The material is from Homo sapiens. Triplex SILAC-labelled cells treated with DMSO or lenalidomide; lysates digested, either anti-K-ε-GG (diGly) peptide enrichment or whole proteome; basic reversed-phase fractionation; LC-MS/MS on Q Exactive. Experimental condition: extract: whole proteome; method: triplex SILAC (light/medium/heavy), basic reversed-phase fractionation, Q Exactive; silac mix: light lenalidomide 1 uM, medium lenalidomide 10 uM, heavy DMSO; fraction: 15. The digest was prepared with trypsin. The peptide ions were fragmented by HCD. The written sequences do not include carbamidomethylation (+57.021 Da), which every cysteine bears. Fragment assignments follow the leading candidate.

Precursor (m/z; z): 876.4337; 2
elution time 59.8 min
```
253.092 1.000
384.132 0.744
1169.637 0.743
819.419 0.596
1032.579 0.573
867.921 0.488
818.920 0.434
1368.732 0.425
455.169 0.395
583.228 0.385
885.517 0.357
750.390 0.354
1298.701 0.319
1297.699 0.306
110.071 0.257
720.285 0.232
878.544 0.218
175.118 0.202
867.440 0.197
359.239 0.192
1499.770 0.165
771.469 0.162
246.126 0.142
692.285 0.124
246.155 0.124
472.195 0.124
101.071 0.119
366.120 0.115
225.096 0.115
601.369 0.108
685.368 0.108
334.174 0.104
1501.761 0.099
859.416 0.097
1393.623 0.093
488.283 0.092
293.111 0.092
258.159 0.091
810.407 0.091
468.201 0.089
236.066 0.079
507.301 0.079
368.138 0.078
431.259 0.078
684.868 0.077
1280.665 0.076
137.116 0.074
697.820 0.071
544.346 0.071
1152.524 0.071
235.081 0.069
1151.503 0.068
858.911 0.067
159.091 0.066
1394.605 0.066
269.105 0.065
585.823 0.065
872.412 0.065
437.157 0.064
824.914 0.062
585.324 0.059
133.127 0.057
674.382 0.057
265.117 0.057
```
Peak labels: 175.118 y1; 246.155 y2; 359.239 y3; 488.283 y4; 601.369 y5; 771.469 y7; 885.517 y8; 1032.579 y9; 1169.637 y10; 585.324 y10++; 1297.699 y11; 1368.732 y12; 684.868 y12++; 1499.770 y13; 750.390 y13++; 818.920 y14++; 253.092 b2; 384.132 b3; 455.169 b4; 583.228 b5; 720.285 b6; 1151.503 b10; 1393.623 b12; 1280.665 y11-NH3; 810.407 y14-NH3++; 235.081 b2-H2O; 366.120 b3-H2O; 437.157 b4-H2O; 225.096 a2; 867.921 precursor-NH3++; 269.105 int(HM); 468.201 int(HMAQ); 101.071 Q immonium; 110.071 H immonium; 585.823 y10++ M+1; 685.368 y12++ M+1; 819.419 y14++ M+1; 1298.701 y11 M+1
Proposed peptide: DHMAQHFNGLLEIAR
P(correct): 99%
Elemental formula: C76H118N24O22S; Calculated mass: 1750.8573 Da; Precursor error: -2.6 ppm; Share of listed intensity explained: 81%; Backbone bonds with an ion: 13 of 14; From protein: Transportin-3 (TNPO3, Q9Y5L0); Position in protein: 532-546; Taxon: Homo sapiens; Precursor neutral mass: 1750.853 Da